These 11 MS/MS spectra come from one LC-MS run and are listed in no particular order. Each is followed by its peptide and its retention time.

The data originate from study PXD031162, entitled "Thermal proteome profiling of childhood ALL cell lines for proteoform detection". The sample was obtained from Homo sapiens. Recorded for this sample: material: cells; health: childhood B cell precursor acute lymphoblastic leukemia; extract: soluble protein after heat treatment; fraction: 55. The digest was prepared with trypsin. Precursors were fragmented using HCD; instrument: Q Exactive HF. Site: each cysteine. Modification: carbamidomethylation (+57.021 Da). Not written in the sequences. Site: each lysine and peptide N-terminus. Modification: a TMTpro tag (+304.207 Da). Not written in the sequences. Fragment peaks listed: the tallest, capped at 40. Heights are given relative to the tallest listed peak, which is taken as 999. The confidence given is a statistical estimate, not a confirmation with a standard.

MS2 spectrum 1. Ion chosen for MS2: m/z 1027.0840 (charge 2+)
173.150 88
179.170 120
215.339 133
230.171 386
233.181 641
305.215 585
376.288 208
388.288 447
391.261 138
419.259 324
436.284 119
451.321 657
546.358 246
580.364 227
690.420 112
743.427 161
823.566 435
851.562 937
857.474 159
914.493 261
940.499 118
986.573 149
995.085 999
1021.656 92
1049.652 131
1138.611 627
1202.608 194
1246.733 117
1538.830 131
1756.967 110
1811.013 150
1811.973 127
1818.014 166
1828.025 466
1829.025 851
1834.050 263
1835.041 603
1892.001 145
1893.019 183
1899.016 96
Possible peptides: {"NKPTM(ox)NYEK": "99%"}
Explained peaks:
tag ion: 305.215
a1+: 391.261
b1+: 419.259
y1+: 451.321
y2+: 580.364
y3+: 743.427
a2+: 823.566
b2+: 851.562
y4+: 857.474
parent-CH4SO++: 995.085
y7-CH4SO+: 1138.611
y7+: 1202.608
tR = 28.2 min

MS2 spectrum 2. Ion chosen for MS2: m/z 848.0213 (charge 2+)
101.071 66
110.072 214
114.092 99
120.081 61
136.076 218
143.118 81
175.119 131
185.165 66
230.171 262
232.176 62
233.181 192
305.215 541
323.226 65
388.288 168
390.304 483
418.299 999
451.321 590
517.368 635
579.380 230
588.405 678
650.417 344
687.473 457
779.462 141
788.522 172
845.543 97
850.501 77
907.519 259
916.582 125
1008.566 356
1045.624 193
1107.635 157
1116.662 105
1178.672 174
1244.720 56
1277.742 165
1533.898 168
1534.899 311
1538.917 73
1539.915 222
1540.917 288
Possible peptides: {"IVAVTGAEAQK": "99%"}
Explained peaks:
immonium Q: 101.071
tag ion: 305.215
a1+: 390.304
b1+: 418.299
y1+: 451.321
b2+: 517.368
y2+: 579.380
b3+: 588.405
y3+: 650.417
b4+: 687.473
y4+: 779.462
b5+: 788.522
b6+: 845.543
y5+: 850.501
y6+: 907.519
b7+: 916.582
y7+: 1008.566
b8+: 1045.624
y8+: 1107.635
b9+: 1116.662
y9+: 1178.672
b10+: 1244.720
y10+: 1277.742
tR = 47.9 min

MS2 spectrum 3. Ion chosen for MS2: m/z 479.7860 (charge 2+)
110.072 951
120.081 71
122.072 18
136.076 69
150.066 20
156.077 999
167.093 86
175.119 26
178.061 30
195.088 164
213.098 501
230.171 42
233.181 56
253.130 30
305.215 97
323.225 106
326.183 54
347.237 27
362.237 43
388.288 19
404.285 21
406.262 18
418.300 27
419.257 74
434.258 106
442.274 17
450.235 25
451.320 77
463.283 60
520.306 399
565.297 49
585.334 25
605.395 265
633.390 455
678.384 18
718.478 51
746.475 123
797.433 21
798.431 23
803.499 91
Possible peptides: {"GTGLLGH": "98%"}
Explained peaks:
immonium H: 110.072
y1+: 156.077
y2-H2O+: 195.088
y2+: 213.098
tag ion: 305.215
y3+: 326.183
b1+: 362.237
b2+: 463.283
b3+: 520.306
a4+: 605.395
b4+: 633.390
a5+: 718.478
b5+: 746.475
b6+: 803.499
tR = 37.3 min

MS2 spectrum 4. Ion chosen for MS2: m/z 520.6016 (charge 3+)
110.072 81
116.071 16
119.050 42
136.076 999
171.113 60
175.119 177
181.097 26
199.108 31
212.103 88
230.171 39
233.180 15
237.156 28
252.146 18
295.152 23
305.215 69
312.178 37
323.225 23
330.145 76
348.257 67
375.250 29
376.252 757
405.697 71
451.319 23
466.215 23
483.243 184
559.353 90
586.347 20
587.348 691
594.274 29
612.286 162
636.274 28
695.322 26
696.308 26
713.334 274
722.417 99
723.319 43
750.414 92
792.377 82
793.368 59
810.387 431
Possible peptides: {"APNYPTEGNHR": "99%"}
Explained peaks:
immonium H: 110.072
immonium Y: 136.076
internal PT-CO: 171.113
y1+: 175.119
internal PT-H2O: 181.097
internal PT: 199.108
internal PN: 212.103
y2-NH3+: 295.152
tag ion: 305.215
y2+: 312.178
a1+: 348.257
b1+: 376.252
y7++: 405.697
y4-NH3+: 466.215
y4+: 483.243
a3+: 559.353
b3+: 587.348
y5-H2O+: 594.274
y5+: 612.286
internal PTEGNH: 636.274
y6-H2O+: 695.322
y6-NH3+: 696.308
y6+: 713.334
a4+: 722.417
b4+: 750.414
y7-H2O+: 792.377
y7-NH3+: 793.368
y7+: 810.387
tR = 20.8 min

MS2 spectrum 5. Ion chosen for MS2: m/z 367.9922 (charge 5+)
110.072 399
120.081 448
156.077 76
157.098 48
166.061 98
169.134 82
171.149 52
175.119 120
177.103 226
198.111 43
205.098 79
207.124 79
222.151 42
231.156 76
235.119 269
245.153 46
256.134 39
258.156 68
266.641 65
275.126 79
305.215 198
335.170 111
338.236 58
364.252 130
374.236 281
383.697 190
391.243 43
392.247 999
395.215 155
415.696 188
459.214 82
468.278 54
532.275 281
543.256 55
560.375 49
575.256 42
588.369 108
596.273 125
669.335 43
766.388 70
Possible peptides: {"SPVVGFDPHHHM(ox)R": "99%"}
Explained peaks:
immonium H: 110.072
immonium F: 120.081
internal VG: 157.098
y1+: 175.119
internal GF-CO: 177.103
internal GF: 205.098
internal PH-CO: 207.124
internal PH: 235.119
y2-CH4SO+: 258.156
internal HH: 275.126
tag ion: 305.215
a1+: 364.252
y6-CH4SO++: 383.697
b1+: 392.247
y3-CH4SO+: 395.215
y6++: 415.696
y3+: 459.214
y4-CH4SO+: 532.275
y9-CH4SO++: 543.256
a3+: 560.375
y9++: 575.256
b3+: 588.369
y4+: 596.273
y5-CH4SO+: 669.335
y6-CH4SO+: 766.388
tR = 27.5 min

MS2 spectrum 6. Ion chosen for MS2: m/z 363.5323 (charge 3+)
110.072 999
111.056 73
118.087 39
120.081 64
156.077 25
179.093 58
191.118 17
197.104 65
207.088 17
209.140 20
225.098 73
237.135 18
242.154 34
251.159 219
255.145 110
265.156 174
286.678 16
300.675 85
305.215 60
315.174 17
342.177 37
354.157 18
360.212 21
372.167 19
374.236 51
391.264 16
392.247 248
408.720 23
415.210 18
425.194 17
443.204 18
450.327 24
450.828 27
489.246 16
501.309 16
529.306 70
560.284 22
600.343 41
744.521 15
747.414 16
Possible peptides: {"SHAFSHV": "99%"}
Explained peaks:
immonium H: 110.072
y1+: 118.087
immonium F: 120.081
internal SH-CO: 197.104
internal SH-H2O: 207.088
internal SH: 225.098
y2-H2O+: 237.135
y2+: 255.145
b2++: 265.156
b3++: 300.675
tag ion: 305.215
y3+: 342.177
internal FSH-H2O: 354.157
internal FSH: 372.167
b1+: 392.247
b5-H2O++: 408.720
internal HAFS: 443.204
y4+: 489.246
a2+: 501.309
b2+: 529.306
y5+: 560.284
b3+: 600.343
b4+: 747.414
tR = 20.8 min

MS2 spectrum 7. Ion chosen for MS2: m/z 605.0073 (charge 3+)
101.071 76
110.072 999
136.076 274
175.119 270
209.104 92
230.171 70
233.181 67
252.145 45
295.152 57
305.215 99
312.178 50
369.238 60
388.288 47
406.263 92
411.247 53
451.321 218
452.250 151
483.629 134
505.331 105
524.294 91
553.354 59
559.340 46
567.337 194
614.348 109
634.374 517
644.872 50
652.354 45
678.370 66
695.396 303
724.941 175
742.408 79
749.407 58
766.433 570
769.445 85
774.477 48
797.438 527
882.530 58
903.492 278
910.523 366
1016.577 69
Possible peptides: {"TVEYLHAQGVVHR": "99%"}
Explained peaks:
immonium Q: 101.071
immonium H: 110.072
immonium Y: 136.076
y1+: 175.119
internal HA: 209.104
y2-NH3+: 295.152
tag ion: 305.215
y2+: 312.178
b1+: 406.263
y3+: 411.247
y8++: 452.250
b2+: 505.331
b6++: 524.294
y5+: 567.337
b3+: 634.374
b9++: 652.354
y6-NH3+: 678.370
y6+: 695.396
y7-NH3+: 749.407
y7+: 766.433
a4+: 769.445
b4+: 797.438
a5+: 882.530
y8+: 903.492
b5+: 910.523
y9+: 1016.577
tR = 31.6 min

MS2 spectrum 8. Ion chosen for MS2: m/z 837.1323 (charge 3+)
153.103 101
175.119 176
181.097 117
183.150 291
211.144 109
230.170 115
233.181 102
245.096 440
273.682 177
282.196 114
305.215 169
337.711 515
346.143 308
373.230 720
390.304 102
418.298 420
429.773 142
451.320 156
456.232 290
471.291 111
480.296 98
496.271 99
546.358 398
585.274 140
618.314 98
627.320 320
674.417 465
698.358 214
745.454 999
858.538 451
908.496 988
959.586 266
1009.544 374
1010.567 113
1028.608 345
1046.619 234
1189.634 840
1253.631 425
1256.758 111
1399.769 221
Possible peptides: {"IQQALTSPLPM(ox)TPILEGSHR": "99%"}
Explained peaks:
y1+: 175.119
internal PL-CO: 183.150
internal PL: 211.144
internal PM(ox): 245.096
tag ion: 305.215
internal PM(ox)T: 346.143
a1+: 390.304
b1+: 418.298
y4+: 456.232
y9-H2O++: 496.271
b2+: 546.358
y5+: 585.274
y11-H2O++: 618.314
y11++: 627.320
b3+: 674.417
y6+: 698.358
b4+: 745.454
b5+: 858.538
y8+: 908.496
b6+: 959.586
y9+: 1009.544
b7-H2O+: 1028.608
b7+: 1046.619
y11-CH4SO+: 1189.634
y11+: 1253.631
b9+: 1256.758
y13-CH4SO+: 1399.769
tR = 60.3 min

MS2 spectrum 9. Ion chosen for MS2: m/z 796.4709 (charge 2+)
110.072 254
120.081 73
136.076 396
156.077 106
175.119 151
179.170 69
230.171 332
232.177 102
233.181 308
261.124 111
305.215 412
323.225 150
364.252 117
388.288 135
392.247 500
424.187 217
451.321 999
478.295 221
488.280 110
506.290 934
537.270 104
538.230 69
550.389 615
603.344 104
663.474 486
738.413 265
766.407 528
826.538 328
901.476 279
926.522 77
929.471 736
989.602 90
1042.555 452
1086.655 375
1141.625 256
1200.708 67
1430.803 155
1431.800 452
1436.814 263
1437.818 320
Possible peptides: {"SNPYYIVK": "99%"}
Explained peaks:
immonium Y: 136.076
internal PY: 261.124
tag ion: 305.215
a1+: 364.252
b1+: 392.247
internal PYY: 424.187
y1+: 451.321
a2+: 478.295
b2-H2O+: 488.280
b2+: 506.290
internal PYYI: 537.270
internal NPYY: 538.230
y2+: 550.389
b3+: 603.344
y3+: 663.474
a4+: 738.413
b4+: 766.407
y4+: 826.538
a5+: 901.476
b5+: 929.471
y5+: 989.602
b6+: 1042.555
y6+: 1086.655
b7+: 1141.625
y7+: 1200.708
tR = 49.5 min

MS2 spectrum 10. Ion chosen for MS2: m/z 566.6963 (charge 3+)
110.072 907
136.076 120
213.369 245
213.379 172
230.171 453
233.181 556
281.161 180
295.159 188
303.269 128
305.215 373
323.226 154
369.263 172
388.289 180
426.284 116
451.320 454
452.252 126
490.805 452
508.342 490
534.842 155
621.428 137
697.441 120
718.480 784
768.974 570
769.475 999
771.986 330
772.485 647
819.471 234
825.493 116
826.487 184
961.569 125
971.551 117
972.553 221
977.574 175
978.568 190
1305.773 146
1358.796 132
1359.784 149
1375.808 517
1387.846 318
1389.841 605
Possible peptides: {"KNEPLGK": "99%"}
Explained peaks:
tag ion: 305.215
b1++: 369.263
b2++: 426.284
y1+: 451.320
b3++: 490.805
y2+: 508.342
y3+: 621.428
y4+: 718.480
y6+: 961.569
tR = 31.9 min

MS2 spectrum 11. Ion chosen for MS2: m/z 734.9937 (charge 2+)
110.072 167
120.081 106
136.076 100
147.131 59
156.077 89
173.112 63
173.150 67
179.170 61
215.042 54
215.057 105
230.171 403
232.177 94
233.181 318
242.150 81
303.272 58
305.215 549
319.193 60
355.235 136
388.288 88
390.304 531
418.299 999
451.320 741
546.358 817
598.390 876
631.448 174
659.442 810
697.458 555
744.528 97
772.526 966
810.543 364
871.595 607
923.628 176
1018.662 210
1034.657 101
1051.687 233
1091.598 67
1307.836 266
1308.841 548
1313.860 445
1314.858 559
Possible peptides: {"IQLLVFK": "99%"}
Explained peaks:
immonium F: 120.081
internal QL: 242.150
tag ion: 305.215
internal QLL: 355.235
a1+: 390.304
b1+: 418.299
y1+: 451.320
b2+: 546.358
y2+: 598.390
a3+: 631.448
b3+: 659.442
y3+: 697.458
a4+: 744.528
b4+: 772.526
y4+: 810.543
b5+: 871.595
y5+: 923.628
b6+: 1018.662
y6-NH3+: 1034.657
y6+: 1051.687
tR = 70.7 min